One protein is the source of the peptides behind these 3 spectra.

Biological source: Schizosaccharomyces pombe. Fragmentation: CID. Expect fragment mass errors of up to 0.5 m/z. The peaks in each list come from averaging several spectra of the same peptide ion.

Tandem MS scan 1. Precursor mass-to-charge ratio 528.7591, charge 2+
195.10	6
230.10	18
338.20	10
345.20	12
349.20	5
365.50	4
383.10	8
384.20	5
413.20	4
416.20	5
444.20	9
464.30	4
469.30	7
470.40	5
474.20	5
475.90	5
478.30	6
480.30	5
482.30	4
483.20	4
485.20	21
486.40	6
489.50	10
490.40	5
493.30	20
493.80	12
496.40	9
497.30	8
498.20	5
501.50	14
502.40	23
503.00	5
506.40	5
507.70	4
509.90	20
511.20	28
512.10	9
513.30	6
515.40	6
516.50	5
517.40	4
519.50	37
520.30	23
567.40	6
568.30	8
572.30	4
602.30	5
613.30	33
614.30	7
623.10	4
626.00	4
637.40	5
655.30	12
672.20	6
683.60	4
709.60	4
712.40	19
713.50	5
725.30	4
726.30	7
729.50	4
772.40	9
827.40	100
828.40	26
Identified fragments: y2 +YR = 338.20, y3 +F = 485.20, y4 +Q = 613.30, y5 +V = 712.40, y6 +D = 827.40, b2 +TQ = 230.10, b3 +D = 345.20, b4 +V = 444.20, b5 +Q = 572.30, a4 = 416.20, p-H2O²⁺ = 519.50, y3 13C = 486.40, y4 13C = 614.30, y5 13C = 713.50, y6 13C = 828.40
Possible sequences:
- TQDVQFYR [almost certain, 99%]

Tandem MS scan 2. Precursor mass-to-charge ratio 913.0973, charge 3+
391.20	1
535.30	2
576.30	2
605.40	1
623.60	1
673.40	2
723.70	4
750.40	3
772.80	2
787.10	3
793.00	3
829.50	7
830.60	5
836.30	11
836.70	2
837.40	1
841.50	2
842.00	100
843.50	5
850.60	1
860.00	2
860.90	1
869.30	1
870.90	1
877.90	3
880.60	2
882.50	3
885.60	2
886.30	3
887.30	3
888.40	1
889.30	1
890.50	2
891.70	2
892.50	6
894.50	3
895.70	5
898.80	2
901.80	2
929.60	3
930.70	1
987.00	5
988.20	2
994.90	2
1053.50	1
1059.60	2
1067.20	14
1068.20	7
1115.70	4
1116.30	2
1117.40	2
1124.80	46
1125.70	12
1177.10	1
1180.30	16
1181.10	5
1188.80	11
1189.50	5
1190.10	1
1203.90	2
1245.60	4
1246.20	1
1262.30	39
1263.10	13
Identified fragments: y6 = 750.40, y11 = 1245.60, y15²⁺ = 829.50, y16²⁺ +I = 886.30, y17²⁺ +S = 929.60, y18²⁺ +D = 987.00, y19²⁺ +C[Carbamidomethyl] = 1067.20, y20²⁺ +D = 1124.80, y21²⁺ +Q = 1188.80, y22²⁺ +F = 1262.30, y22³⁺ = 842.00
Possible sequences:
- TLFQDC[Carbamidomethyl]DSILVTVGAHDDTNPYQK [almost certain, 99%]

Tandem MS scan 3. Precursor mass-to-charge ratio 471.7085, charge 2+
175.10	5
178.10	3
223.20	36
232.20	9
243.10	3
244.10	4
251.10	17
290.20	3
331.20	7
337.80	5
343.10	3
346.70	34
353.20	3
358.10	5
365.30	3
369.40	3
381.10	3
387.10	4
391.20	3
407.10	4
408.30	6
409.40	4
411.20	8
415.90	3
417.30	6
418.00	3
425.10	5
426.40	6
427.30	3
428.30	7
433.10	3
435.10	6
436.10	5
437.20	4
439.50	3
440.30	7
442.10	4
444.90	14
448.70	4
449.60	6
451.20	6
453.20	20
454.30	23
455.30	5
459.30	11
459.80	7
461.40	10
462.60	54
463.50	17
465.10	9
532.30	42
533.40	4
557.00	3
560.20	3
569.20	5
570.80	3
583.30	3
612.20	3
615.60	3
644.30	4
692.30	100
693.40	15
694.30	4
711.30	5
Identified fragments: y1 +R = 175.10, y2 +G = 232.20, y3 +V = 331.20, y5 +SN = 532.30, y6 +C[Carbamidomethyl] = 692.30, y6²⁺ = 346.70, b2 +SY = 251.10, b3 +C[Carbamidomethyl] = 411.20, b5 +SN = 612.20, b6 +V = 711.30, a2 or y4²⁺ = 223.20, p-H2O²⁺ = 462.60, y5 13C = 533.40, y6 13C = 693.40
Possible sequences:
- SYC[Carbamidomethyl]SNVGR [almost certain, 99%]

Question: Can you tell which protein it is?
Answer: FACT complex subunit spt16 (spt16, O94267).

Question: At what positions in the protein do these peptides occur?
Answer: TLFQDCDSILVTVGAHDDTNPYQK (30-53), SYCSNVGR (289-296), TQDVQFYR (738-745).

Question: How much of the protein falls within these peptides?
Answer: Out of 1019 residues, 40; that is 4%.